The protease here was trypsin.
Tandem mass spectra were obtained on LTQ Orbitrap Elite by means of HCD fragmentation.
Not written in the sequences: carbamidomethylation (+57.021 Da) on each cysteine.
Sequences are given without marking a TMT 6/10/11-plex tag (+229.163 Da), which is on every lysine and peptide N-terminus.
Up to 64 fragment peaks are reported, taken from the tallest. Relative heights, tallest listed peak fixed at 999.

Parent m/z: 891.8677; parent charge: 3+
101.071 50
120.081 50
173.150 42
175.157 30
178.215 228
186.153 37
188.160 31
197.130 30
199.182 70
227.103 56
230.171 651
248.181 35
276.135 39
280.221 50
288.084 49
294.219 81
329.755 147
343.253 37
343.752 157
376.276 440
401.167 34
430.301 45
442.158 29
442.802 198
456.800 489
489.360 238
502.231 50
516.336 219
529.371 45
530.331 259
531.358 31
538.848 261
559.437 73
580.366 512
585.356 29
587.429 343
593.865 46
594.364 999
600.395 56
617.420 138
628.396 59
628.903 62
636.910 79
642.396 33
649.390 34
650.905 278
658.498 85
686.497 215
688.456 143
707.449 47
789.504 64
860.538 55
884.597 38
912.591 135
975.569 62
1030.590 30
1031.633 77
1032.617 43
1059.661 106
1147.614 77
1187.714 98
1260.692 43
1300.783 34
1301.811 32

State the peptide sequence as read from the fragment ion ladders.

The precursor ion at m/z 891.8677 carries charge 3+, so its neutral mass is 2672.581 Da.

y ladder from the C-terminus, baseline water + proton = 19.018:
y1 376.276: +357.258 = K(+229.16)
y2 489.360: +113.084 = L/I
y3 617.420: +128.060 = Q
y4 688.456: +71.036 = A
y5 789.504: +101.048 = T
y6 860.538: +71.034 = A
y7 975.569: +115.031 = D
y9 1147.614: +172.045 = a gap that fits D + G (order open)
y10 1260.692: +113.078 = L/I
What is left from the last y ion to MH+: 1412.90 = a gap that this step does not resolve

b ions read from the N-terminal end; the starting point is a proton (1.007):
b1 587.429: +586.422 = K(+229.16) with the terminal +229.16
b2 686.497: +99.068 = V
b4 912.591: +226.094 = a gap that fits E + P (order open)
b5 1059.661: +147.070 = F
b6 1187.714: +128.053 = Q

The complement of y 1260.692 lies 226.19 from b 1187.714: a gap that this step does not resolve

What the steps support is KV{226.094}FQ{226.19}L{172.045}DATAQLK; they leave the rest open. Read L as L or I.

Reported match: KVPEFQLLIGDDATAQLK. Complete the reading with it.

226.094: PE, 226.095 by calculation
226.19: LL, 226.168 by calculation
172.045: GD, 172.048 by calculation
The peptide's calculated mass is 2672.572 Da.

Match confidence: secure, 99%
Ions assigned:
- 594.364: b6^2
- 230.171: tag ion
- 456.800: b4^2
- 376.276: y1
- 587.429: b1
- 650.905: b7^2
- 530.331: b5^2
- 489.360: y2
- 686.497: b2
- 343.752: b2^2
- 688.456: y4
- 617.420: y3
- 912.591: b4
- 1059.661: b5
- 1187.714: b6
- 658.498: a2
- 294.219: b1^2
- 1147.614: y9
- 559.437: a1
- 789.504: y5
- 975.569: y7
- 227.103: int PE
- 600.395: y3-NH3
- 860.538: y6
- 120.081: imm(F)
- 502.231: int PEFQ
- 101.071: imm(Q)
- 288.084: int GDD
- 707.449: b8^2
- 1260.692: y10
- 276.135: int FQ
- 884.597: a4
- 401.167: int IGDD
- 642.396: b7-NH3^2
- 197.130: int VP
- 585.356: b6-H2O^2